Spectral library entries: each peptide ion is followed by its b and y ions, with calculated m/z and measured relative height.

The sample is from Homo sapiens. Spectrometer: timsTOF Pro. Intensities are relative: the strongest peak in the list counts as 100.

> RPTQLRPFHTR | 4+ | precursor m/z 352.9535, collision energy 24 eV
254.161 = 100% b2, 276.167 = 91% y2, 329.177 = 52% y5 2+, 355.209 = 60% b3, 376.730 = 90% b6 2+,
407.228 = 86% y6 2+, 413.226 = 91% y3, 463.770 = 95% y7 2+, 483.267 = 78% b4, 560.294 = 77% y4,
578.323 = 72% y9 2+, 596.352 = 38% b5, 657.347 = 69% y5

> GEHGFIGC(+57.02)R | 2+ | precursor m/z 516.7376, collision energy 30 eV
324.130 = 21% b3, 381.152 = 22% b4, 392.171 = 25% y3, 505.255 = 27% y4, 528.220 = 11% b5,
641.304 = 14% b6, 652.324 = 34% y5, 698.326 = 5% b7, 709.345 = 100% y6, 846.404 = 14% y7

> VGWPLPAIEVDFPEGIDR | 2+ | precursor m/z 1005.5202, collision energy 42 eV
290.146 = 42% y2, 343.176 = 32% b3, 440.229 = 58% b4, 460.251 = 43% y4, 553.313 = 100% b5,
650.366 = 35% b6, 686.347 = 63% y6, 721.403 = 38% b7, 833.415 = 33% y7, 834.487 = 38% b8,
948.442 = 40% y8, 963.530 = 41% b9, 1047.510 = 13% y9, 1176.553 = 7% y10, 1177.625 = 17% b11,
1289.637 = 25% y11, 1360.674 = 36% y12, 1457.727 = 19% y13, 1570.811 = 7% y14, 1667.864 = 20% y15

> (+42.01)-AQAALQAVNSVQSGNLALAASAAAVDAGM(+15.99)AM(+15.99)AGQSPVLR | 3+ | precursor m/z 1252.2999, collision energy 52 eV
242.114 = 100% b2, 288.203 = 91% y2, 313.151 = 62% b3, 384.188 = 92% b4, 484.324 = 67% y4,
497.272 = 81% b5, 571.356 = 62% y5, 625.330 = 92% b6, 696.367 = 86% b7, 699.415 = 50% y6,
756.436 = 50% y7, 795.436 = 68% b8, 827.473 = 39% y8, 838.908 = 46% y17 2+, 874.427 = 67% y18 2+,
909.479 = 67% b9, 917.943 = 64% y19 2+, 974.509 = 47% y9, 988.980 = 26% y21 2+, 996.511 = 78% b10,
1045.546 = 23% y10, 1137.583 = 12% y24 2+, 1223.638 = 57% b12, 1249.603 = 11% y12, 1310.670 = 22% b13,
1320.640 = 39% y13, 1330.660 = 54% y28 2+, 1380.194 = 11% y29 2+, 1435.667 = 50% y14, 1480.732 = 41% y31 2+,
1481.734 = 9% b15, 1530.266 = 41% y32 2+, 1565.785 = 39% y33 2+, 1594.818 = 18% b16, 1665.855 = 9% b17

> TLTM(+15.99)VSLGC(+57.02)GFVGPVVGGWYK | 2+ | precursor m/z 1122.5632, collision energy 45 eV
316.187 = 37% b3, 463.222 = 47% b4, 610.298 = 100% y5, 649.323 = 62% b6, 709.367 = 55% y6,
762.407 = 72% b7, 819.428 = 32% b8, 905.488 = 79% y8, 962.509 = 86% y9, 1183.549 = 38% b11,
1482.720 = 16% y14

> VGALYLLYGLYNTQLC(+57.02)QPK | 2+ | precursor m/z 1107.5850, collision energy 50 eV
228.134 = 93% b3, 504.282 = 36% b5, 532.255 = 40% y4, 617.366 = 57% b6, 730.450 = 100% b7,
893.513 = 86% b8, 988.488 = 83% y8, 1063.619 = 89% b10, 1151.551 = 89% y9, 1321.657 = 14% y11,
1484.720 = 14% y12, 1597.804 = 59% y13

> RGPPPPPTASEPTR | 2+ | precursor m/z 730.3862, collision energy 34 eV
373.219 = 86% y3, 502.262 = 77% y4, 505.288 = 82% b5, 589.294 = 13% y5, 660.331 = 57% y6,
800.441 = 56% b8, 955.484 = 48% y9, 1052.537 = 30% y10, 1087.553 = 100% b11, 1149.590 = 26% y11,
1303.664 = 30% y13

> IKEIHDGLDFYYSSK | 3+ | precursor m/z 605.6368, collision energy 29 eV
234.145 = 83% y2, 311.190 = 68% b5 2+, 368.703 = 100% b6 2+, 371.229 = 19% b3, 453.756 = 62% b8 2+,
484.240 = 35% y4, 511.269 = 54% b9 2+, 584.803 = 58% b10 2+, 647.304 = 32% y5, 666.299 = 97% y11 2+,
666.335 = 90% b11 2+, 787.362 = 56% y13 2+, 793.420 = 9% b7, 794.372 = 26% y6, 851.410 = 80% y14 2+,
906.504 = 52% b8, 909.399 = 9% y7, 1079.504 = 9% y9, 1194.531 = 9% y10

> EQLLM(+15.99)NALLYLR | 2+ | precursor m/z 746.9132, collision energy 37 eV
258.108 = 84% b2, 288.203 = 82% y2, 371.193 = 85% b3, 451.266 = 41% y3, 484.277 = 58% b4,
564.350 = 100% y4, 631.312 = 40% b5, 677.434 = 54% y5, 748.472 = 52% y6, 816.392 = 42% b7,
862.515 = 93% y7, 929.476 = 30% b8, 1009.550 = 69% y8, 1042.560 = 45% b9, 1122.634 = 25% y9,
1235.718 = 30% y10